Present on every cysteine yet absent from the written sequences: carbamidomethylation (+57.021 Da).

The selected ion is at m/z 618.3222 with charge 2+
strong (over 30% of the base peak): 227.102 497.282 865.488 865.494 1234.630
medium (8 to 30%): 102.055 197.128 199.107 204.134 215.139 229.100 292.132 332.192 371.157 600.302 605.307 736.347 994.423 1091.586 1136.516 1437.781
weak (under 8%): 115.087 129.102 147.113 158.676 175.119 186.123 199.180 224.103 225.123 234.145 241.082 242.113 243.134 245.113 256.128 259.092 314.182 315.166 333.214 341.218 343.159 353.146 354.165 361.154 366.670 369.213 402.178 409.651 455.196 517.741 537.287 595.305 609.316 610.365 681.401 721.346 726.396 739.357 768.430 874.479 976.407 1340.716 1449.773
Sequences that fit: {"GSPEPSALPPQR": "confident"}
Modified residues: none | Molecular formula: C53H86N16O18 | Calculated monoisotopic mass: 1234.6306 Da | Precursor mass error: -0.6 ppm | Explained intensity: 32% | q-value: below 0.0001 | Precursor neutral mass: 1234.630 Da
Identified fragments:
- 175.119: y1 +R
- 497.282: y4 +PPQ
- 610.365: y5 +L
- 681.401: y6 +A
- 768.430: y7 +S
- 865.488: y8 +P
- 1091.586: y10 +PE
- 242.113: b3 +GSP
- 371.157: b4 +E
- 739.357: b8
- 537.287: y10-H2O++
- 224.103: b3-H2O
- 353.146: b4-H2O
- 721.346: b8-H2O
- 343.159: a4
- 609.316: parent-H2O++
- 256.128: int. PSA
- 369.213: int. PSAL
- 595.305: int. PEPSAL
- 102.055: Imm-E

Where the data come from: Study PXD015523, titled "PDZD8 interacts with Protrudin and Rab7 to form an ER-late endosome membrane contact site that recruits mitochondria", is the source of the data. The sample was taken from Homo sapiens. Experimental condition: strain: HCT116; material: cells; treatment: DSP crosslinking; extract: immunoprecipitation, on-bead tryptic digest. Protein digestion was performed with trypsin. Recorded on Q Exactive Plus. Multiply charged fragments may be listed at their singly charged m/z, since the data were charge-deconvoluted.